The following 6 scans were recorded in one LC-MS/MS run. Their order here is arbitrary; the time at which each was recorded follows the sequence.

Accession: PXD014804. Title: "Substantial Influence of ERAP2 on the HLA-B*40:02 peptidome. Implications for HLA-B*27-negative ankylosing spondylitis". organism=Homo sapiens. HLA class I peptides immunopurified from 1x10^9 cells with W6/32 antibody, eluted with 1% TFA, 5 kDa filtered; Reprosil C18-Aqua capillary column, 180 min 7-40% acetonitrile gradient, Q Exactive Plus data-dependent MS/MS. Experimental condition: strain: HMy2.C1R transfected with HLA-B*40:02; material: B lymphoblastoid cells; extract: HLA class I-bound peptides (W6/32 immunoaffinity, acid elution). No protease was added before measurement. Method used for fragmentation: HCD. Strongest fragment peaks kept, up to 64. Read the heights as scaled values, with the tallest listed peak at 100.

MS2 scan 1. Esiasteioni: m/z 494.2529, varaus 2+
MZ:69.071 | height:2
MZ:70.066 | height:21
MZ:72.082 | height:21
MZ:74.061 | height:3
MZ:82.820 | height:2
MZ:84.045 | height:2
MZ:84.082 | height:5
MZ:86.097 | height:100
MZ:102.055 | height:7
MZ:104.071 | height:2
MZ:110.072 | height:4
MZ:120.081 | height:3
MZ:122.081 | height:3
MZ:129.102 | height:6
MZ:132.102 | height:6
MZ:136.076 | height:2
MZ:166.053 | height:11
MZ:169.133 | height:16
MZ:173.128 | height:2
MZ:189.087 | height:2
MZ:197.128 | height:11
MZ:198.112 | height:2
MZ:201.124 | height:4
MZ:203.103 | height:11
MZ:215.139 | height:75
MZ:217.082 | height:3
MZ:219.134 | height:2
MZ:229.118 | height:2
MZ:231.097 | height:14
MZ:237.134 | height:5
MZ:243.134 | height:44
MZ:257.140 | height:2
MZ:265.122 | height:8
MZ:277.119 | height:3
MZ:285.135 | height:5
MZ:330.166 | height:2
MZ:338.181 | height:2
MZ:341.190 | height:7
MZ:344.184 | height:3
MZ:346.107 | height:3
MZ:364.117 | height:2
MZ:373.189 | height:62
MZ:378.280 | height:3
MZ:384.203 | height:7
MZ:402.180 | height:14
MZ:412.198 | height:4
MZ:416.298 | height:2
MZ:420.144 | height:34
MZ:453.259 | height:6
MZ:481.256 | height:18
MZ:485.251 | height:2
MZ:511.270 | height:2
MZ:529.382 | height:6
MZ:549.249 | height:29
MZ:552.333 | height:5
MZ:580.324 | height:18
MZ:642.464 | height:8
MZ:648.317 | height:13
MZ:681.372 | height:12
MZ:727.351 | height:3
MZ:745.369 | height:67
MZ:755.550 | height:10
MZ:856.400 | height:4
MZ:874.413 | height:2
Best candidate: IEPVFHVM[+15.9949]
Certainty: 99%
Peak assignments: 70.07 is imm P; 72.08 is imm V; 84.05 is imm E-H2O; 86.10 is imm L/I; 102.06 is imm E; 110.07 is imm H; 120.08 is imm F; 166.05 is y1; 169.13 is PV-CO internal; 197.13 is PV internal; 201.12 is y2-CH4SO; 215.14 is a2; 237.13 is HV internal; 243.13 is b2; 257.14 is FH-CO internal; 265.12 is y2; 285.14 is FH internal; 338.18 is y3-CH4SO; 341.19 is y6-CH4SO++; 373.19 is y6++; 384.20 is VFH internal; 402.18 is y3; 481.26 is PVFH internal; 485.25 is precursor-H2O++; 549.25 is y4; 580.32 is PVFHV internal; 648.32 is y5; 681.37 is y6-CH4SO; 745.37 is y6; 856.40 is y7-H2O; 874.41 is y7
Recorded at 64.1 min

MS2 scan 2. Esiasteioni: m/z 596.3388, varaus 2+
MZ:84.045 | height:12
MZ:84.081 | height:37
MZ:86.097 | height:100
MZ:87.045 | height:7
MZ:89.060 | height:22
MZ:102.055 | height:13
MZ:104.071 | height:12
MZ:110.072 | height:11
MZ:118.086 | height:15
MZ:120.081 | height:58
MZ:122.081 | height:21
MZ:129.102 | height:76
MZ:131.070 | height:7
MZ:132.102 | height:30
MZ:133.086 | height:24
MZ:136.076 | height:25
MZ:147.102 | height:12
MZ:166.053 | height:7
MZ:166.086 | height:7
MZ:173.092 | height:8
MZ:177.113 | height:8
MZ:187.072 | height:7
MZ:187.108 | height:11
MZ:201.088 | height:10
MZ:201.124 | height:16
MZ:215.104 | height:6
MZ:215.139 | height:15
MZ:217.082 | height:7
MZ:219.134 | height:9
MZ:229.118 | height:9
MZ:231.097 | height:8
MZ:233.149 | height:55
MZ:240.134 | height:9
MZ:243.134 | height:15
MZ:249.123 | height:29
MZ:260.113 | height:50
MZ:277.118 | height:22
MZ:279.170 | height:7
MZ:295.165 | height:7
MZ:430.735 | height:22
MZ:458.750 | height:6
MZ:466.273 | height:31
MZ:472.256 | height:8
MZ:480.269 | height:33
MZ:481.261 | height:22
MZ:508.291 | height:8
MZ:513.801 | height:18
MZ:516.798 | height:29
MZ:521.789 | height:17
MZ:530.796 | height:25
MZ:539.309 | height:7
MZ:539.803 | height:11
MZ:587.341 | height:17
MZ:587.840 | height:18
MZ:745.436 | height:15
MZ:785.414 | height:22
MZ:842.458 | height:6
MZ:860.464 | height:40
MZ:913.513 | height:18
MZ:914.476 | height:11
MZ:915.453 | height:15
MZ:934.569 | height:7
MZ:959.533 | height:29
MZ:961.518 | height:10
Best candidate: AERKFLDVTL
Certainty: 98%
Peak assignments: 84.05 is imm E-H2O; 84.08 is imm K-NH3; 86.10 is imm L/I; 102.06 is imm E; 120.08 is imm F; 132.10 is y1; 173.09 is a2; 201.09 is b2; 215.14 is y2-H2O; 233.15 is y2; 430.74 is b7++; 480.27 is b8++; 521.79 is b9-H2O++; 530.80 is b9++; 587.34 is precursor-H2O++; 587.84 is precursor-H2O++ isotope; 745.44 is b6; 842.46 is b7-H2O; 860.46 is b7; 959.53 is b8
Recorded at 74.5 min

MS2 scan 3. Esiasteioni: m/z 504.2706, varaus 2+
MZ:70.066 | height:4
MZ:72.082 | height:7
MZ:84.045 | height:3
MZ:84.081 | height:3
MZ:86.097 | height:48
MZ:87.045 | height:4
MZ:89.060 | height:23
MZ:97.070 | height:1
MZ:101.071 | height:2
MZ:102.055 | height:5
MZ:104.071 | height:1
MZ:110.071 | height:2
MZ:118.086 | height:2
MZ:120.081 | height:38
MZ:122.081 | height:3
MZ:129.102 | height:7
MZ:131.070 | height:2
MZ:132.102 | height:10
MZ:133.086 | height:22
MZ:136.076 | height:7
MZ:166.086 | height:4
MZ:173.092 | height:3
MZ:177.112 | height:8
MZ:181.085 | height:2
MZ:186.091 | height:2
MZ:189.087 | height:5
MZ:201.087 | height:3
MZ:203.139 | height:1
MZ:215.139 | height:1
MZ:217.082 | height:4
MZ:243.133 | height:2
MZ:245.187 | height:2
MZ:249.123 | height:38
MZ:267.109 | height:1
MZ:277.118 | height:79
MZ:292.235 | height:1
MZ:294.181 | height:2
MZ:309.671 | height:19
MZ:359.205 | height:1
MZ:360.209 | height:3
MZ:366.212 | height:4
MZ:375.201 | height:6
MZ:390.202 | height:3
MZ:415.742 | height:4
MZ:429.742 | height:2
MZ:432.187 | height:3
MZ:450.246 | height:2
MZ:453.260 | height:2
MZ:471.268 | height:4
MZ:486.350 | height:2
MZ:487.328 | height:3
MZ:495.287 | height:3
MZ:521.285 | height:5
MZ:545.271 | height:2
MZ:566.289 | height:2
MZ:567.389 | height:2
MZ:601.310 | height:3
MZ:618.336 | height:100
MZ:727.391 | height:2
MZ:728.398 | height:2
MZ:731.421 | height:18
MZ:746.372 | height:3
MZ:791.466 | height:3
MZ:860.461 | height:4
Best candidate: FEIPAQRF
Certainty: 99%
Peak assignments: 70.07 is imm P; 84.05 is imm E-H2O; 86.10 is imm L/I; 101.07 is imm Q; 102.06 is imm E; 120.08 is imm F; 166.09 is y1; 215.14 is EI-CO internal; 243.13 is EI internal; 249.12 is a2; 277.12 is b2; 309.67 is y5++; 366.21 is y6++; 390.20 is b3; 450.25 is y3; 521.29 is y4; 601.31 is y5-NH3; 618.34 is y5; 731.42 is y6; 860.46 is y7
Recorded at 73.4 min

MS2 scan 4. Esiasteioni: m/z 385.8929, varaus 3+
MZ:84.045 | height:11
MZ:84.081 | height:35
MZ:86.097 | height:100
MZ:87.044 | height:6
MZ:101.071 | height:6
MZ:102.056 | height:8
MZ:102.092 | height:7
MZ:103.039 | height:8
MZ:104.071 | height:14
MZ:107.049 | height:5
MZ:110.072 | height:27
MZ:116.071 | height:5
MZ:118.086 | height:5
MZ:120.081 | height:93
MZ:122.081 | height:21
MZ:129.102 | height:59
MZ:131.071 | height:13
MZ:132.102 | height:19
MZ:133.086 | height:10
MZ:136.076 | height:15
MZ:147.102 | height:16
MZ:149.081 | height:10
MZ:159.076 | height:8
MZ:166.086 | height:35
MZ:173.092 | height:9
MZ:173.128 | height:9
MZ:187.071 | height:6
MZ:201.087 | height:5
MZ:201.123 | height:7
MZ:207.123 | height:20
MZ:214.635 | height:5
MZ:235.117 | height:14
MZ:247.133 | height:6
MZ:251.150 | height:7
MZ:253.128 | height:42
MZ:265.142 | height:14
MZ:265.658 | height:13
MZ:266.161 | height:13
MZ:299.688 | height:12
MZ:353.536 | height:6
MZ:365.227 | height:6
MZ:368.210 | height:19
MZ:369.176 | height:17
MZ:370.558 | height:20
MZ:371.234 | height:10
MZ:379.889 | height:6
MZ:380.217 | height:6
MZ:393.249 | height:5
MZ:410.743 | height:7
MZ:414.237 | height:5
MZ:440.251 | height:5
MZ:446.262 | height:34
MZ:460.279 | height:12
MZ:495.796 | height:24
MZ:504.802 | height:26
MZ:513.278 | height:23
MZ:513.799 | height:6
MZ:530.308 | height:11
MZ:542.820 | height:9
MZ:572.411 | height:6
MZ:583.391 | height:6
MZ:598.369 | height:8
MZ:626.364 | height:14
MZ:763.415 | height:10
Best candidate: AERVGLHKVF
Certainty: 99%
Peak assignments: 84.05 is imm E-H2O; 84.08 is imm K-NH3; 86.10 is imm L/I; 102.06 is imm E; 110.07 is imm H; 120.08 is imm F; 166.09 is y1; 173.09 is a2; 201.09 is b2; 251.15 is LH internal; 265.66 is y4++; 266.16 is HK internal; 365.23 is HKV internal; 379.89 is precursor-H2O+++; 380.22 is precursor-NH3+++; 393.25 is y3; 446.26 is b8++; 495.80 is b9++; 513.28 is b5; 530.31 is y4; 542.82 is y9++; 598.37 is a6; 626.36 is b6; 763.42 is b7
Recorded at 44.5 min

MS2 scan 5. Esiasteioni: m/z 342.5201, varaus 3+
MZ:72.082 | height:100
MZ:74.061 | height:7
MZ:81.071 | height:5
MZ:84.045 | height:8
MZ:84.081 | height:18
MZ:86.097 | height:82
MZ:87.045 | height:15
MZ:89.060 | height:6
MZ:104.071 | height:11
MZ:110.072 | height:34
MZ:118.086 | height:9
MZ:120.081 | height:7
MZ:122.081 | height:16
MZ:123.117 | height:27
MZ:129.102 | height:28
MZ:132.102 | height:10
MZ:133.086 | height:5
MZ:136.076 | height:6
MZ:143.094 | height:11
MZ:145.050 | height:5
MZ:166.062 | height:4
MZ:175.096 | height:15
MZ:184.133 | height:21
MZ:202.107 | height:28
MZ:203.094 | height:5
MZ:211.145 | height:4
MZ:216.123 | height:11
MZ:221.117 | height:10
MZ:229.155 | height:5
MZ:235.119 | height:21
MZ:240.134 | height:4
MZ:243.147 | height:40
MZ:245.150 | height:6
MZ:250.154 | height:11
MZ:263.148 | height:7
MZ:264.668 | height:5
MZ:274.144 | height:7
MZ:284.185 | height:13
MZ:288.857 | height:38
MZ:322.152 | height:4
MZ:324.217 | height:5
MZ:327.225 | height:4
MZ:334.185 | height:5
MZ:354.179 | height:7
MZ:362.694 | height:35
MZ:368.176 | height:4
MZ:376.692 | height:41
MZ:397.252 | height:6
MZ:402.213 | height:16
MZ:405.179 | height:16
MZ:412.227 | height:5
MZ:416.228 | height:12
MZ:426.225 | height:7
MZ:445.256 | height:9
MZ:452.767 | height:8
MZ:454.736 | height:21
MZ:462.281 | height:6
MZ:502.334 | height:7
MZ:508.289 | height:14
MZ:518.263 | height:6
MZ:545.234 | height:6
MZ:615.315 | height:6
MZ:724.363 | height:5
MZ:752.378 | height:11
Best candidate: KEM[+15.9949]LPHVGV
Certainty: 99%
Peak assignments: 72.08 is imm V; 84.05 is imm E-H2O; 84.08 is imm K-NH3; 86.10 is imm L/I; 110.07 is imm H; 118.09 is y1; 203.09 is b3++; 240.13 is b2-H2O; 334.19 is PHV internal; 368.18 is b6-NH3++; 376.69 is b6++; 405.18 is b3; 426.23 is b7++; 454.74 is b8++; 508.29 is y5; 518.26 is b4; 615.32 is b5; 752.38 is b6
Recorded at 47.8 min

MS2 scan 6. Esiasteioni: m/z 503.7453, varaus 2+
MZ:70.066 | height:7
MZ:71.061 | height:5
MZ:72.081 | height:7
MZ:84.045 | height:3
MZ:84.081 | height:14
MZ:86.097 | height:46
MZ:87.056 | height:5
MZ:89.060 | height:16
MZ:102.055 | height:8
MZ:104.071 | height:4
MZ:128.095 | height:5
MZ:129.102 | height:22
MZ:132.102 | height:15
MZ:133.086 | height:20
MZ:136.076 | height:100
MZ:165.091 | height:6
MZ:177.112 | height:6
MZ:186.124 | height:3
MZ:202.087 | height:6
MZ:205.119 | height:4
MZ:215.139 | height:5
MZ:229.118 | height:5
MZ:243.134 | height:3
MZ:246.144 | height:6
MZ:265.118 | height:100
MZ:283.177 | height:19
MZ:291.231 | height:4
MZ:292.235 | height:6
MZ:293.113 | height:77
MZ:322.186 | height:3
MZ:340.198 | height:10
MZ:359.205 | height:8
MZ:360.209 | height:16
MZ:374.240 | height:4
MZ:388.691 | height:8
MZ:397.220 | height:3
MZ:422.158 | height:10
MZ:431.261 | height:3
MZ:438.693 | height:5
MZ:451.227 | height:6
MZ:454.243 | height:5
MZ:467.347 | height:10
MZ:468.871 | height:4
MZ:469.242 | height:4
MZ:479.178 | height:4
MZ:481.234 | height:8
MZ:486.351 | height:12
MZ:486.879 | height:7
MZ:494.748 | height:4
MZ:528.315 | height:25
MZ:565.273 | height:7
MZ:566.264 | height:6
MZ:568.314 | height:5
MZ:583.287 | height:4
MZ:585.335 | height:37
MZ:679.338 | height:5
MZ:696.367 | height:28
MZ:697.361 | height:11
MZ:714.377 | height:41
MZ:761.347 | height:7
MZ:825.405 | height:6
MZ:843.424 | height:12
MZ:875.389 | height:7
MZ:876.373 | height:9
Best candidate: YEEGPGKNL
Certainty: 99%
Peak assignments: 70.07 is imm P; 84.05 is imm E-H2O; 84.08 is imm K-NH3; 86.10 is imm L/I; 87.06 is imm N; 102.06 is imm E; 132.10 is y1; 136.08 is imm Y; 186.12 is GK internal; 229.12 is y2-NH3; 246.14 is y2; 265.12 is a2; 283.18 is PGK internal; 293.11 is b2; 340.20 is GPGK internal; 374.24 is y3; 397.22 is PGKN internal; 422.16 is b3; 431.26 is y4; 479.18 is b4; 528.32 is y5; 568.31 is y6-NH3; 585.34 is y6; 696.37 is y7-H2O; 714.38 is y7; 761.35 is b7; 825.41 is y8-H2O; 843.42 is y8; 875.39 is b8
Recorded at 37.0 min